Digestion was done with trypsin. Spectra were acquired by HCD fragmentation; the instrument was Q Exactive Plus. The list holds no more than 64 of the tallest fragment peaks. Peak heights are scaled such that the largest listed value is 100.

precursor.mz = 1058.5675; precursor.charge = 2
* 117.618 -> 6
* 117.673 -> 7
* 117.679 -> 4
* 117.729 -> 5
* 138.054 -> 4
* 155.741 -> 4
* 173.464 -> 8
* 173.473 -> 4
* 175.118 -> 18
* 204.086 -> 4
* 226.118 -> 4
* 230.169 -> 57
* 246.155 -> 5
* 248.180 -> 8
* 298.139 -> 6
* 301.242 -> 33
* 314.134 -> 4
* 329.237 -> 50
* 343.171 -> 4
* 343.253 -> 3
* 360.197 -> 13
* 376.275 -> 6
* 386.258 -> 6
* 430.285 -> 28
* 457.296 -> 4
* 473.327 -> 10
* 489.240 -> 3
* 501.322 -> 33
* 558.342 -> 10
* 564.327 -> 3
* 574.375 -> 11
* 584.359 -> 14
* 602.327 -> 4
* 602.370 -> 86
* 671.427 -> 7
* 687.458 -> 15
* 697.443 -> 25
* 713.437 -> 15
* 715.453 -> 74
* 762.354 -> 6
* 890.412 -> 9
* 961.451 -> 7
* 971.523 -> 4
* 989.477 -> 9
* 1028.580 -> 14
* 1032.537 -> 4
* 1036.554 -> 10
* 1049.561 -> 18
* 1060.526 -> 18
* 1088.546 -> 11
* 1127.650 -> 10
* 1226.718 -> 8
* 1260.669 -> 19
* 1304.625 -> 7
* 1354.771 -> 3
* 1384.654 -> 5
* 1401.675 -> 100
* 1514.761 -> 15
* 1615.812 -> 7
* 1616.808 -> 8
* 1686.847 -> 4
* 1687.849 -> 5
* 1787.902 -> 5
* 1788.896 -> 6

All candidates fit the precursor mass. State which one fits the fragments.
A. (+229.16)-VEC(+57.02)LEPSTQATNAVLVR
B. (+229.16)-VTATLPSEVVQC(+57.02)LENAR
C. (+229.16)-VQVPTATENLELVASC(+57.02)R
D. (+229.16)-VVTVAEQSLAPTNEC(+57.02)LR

Answer B: (+229.16)-VTATLPSEVVQC(+57.02)LENAR.

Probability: 99%
Matched peaks: 175.118: y1, 246.155: y2, 360.197: y3, 489.240: y4, 602.327: y5, 762.354: y6, 890.412: y7, 989.477: y8, 1088.546: y9, 1304.625: y11, 1401.675: y12, 1514.761: y13, 1615.812: y14, 1686.847: y15, 1787.902: y16, 329.237: b1, 430.285: b2, 501.322: b3, 602.370: b4, 715.453: b5, 1028.580: b8, 1127.650: b9, 1226.718: b10, 1354.771: b11, 343.171: y3-NH3, 1384.654: y12-NH3, 584.359: b4-H2O, 697.443: b5-H2O, 301.242: a1, 473.327: a3, 574.375: a4, 687.458: a5, 1049.561: precursor-H2O 2+, 314.134: internal-PSE, 230.169: whole tag, 1616.808: y14 M+1, 1687.849: y15 M+1, 1788.896: y16 M+1